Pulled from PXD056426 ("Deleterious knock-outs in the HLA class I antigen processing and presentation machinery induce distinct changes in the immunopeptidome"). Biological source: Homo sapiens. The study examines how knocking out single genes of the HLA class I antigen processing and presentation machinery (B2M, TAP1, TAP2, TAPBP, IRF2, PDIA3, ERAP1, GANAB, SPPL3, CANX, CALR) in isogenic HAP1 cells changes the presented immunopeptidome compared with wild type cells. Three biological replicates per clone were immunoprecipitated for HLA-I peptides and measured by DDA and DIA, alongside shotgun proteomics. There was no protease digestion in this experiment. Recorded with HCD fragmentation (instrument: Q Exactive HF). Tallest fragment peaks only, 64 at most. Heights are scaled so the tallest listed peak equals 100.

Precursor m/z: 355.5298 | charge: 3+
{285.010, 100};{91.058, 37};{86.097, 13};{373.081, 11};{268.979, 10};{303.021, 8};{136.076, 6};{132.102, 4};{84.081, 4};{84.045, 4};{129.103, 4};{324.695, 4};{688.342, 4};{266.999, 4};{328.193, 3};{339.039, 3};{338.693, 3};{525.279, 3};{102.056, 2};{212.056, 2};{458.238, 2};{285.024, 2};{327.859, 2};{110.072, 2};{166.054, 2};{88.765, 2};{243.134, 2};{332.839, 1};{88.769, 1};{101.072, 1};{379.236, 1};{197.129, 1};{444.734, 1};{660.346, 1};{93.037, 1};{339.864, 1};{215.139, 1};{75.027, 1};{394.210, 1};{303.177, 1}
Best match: REKYVQEL
Confidence: very likely, 85%
Also possible: something unlisted [long shot, 15%]
Modified residues: none; Molecular formula: C47H77N13O15; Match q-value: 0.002; Measured neutral mass: 1063.568 Da
Identified fragments: 132.10 is y1 | 338.69 is b5^2+ | 243.13 is y2-H2O | 394.21 is b6-NH3^2+ | 458.24 is b7-H2O^2+ | 84.05 is imm(E-H2O) | 84.08 is imm(K-NH3) | 86.10 is imm(L/I) | 101.07 is imm(Q) | 102.06 is imm(E) | 136.08 is imm(Y)